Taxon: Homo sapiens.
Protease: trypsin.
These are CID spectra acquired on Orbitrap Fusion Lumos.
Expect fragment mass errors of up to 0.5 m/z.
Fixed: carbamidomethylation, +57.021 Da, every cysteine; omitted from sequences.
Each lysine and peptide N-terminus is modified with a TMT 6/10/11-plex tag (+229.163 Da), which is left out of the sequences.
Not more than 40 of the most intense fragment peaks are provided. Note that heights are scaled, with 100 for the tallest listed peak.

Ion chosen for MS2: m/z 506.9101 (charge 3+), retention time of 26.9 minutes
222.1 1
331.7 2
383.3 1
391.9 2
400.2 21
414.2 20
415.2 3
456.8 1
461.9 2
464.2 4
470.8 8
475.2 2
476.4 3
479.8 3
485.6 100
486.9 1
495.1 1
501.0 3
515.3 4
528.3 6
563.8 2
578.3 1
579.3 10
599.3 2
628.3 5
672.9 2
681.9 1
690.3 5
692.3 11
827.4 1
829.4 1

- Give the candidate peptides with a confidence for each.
  NCWHLDAAM[Oxidation]R 99%

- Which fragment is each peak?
  464.2 is y4, 579.3 is y5, 692.3 is y6, 829.4 is y7, 690.3 is b3, 827.4 is b4, 414.2 is b4^2, 470.8 is b5^2, 528.3 is b6^2, 563.8 is b7^2, 599.3 is b8^2, 476.4 is a2, 501.0 is precursor-H2O^3

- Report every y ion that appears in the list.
  y4, y5, y6 and y7.